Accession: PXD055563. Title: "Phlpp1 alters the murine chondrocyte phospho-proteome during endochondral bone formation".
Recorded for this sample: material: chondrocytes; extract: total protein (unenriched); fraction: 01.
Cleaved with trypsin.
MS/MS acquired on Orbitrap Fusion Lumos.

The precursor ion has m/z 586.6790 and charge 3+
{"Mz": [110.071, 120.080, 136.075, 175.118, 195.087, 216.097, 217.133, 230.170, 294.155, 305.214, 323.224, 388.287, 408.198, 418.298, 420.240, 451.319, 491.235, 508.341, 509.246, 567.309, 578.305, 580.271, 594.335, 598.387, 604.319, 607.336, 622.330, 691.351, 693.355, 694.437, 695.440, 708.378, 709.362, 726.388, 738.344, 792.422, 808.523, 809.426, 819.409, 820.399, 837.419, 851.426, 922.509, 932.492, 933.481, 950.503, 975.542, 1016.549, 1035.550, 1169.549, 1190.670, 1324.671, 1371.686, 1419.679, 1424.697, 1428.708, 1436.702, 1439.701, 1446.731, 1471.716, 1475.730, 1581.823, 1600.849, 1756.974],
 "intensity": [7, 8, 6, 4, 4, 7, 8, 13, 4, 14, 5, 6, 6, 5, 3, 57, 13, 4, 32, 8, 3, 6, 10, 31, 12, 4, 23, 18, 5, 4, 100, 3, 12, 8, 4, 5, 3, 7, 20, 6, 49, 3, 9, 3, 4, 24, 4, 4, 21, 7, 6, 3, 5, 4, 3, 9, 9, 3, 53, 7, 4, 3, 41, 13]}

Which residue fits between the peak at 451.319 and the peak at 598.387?
A difference of 147.068 is observed; it matches phenylalanine (F), residue mass 147.068.

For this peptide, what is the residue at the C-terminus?
Residue: lysine (K).

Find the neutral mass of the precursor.
Subtract 1.00728 from the m/z and multiply the result by 3: 1757.015 Da.

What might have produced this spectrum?
HGVNTISQIIPFK(tmtpro)
Certainty: very high, 99%
Other possibilities: -

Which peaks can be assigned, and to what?
H immonium	110.071
F immonium	120.080
b2	195.087
NT internal	216.097
b3	294.155
intact tag	305.214
b4	408.198
y1	451.319
b5-H2O	491.235
b5	509.246
a6	594.335
y2	598.387
b6-H2O	604.319
b6	622.330
b7-H2O	691.351
y3	695.440
b7	709.362
y4	808.523
a8	809.426
b8-H2O	819.409
b8-NH3	820.399
b8	837.419
a9	922.509
b9-H2O	932.492
b9-NH3	933.481
b9	950.503

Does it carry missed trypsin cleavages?
None were missed.

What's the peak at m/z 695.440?
The peak at m/z 695.440 comes from y3, that is, the last 3 residues (PFK), charge 1+.

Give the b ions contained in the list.
b2, b3, b4, b5, b6, b7, b8 and b9.